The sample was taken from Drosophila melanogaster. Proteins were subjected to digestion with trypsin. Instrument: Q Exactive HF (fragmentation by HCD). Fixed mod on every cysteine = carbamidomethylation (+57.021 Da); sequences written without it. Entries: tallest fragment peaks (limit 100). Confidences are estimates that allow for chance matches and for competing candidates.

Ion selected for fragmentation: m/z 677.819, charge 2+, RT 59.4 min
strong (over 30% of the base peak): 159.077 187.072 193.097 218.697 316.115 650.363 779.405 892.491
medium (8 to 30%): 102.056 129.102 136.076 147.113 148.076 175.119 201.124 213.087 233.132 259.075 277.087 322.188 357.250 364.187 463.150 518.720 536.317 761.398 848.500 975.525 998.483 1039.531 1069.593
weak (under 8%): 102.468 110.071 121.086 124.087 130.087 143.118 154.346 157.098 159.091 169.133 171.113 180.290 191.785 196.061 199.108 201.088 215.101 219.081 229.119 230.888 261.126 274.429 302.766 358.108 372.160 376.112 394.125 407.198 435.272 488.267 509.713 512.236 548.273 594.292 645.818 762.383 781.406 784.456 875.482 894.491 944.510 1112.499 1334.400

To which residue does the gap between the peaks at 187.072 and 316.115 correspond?
Observed difference: 129.043. Matching residue: glutamate (E). Residue mass: 129.043.

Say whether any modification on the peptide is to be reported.
Yes, the peptide is modified: oxidation on M4.

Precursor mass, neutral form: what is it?
M = (m/z − 1.00728) × 2 = 1353.623 Da.

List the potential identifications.
* DAEM[+15.9949]IENTLFR (confidence 0.99)

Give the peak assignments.
mz,ion
175.119,y1
322.188,y2
435.272,y3
536.317,y4
650.363,y5
779.405,y6
892.491,y7
1039.531,y8
187.072,b2
316.115,b3
463.150,b4
761.398,y6-H2O
762.383,y6-NH3
975.525,y8-CH4SO
512.236,b5-CH4SO
159.077,a2
645.818,p-CH4SO++
201.088,int(AE)
233.132,int(M[+15.9949]I-CO)
259.075,int(EM[+15.9949]-H2O)
261.126,int(M[+15.9949]I)
277.087,int(EM[+15.9949])
102.056,Imm-E

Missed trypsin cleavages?
None.

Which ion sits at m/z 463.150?
The peak at m/z 463.150 comes from b4, that is, the first 4 residues (DAEM), charge 1+.

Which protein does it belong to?
Protein Obscurin (Obsc, A8DYP0), residues 1131 to 1141.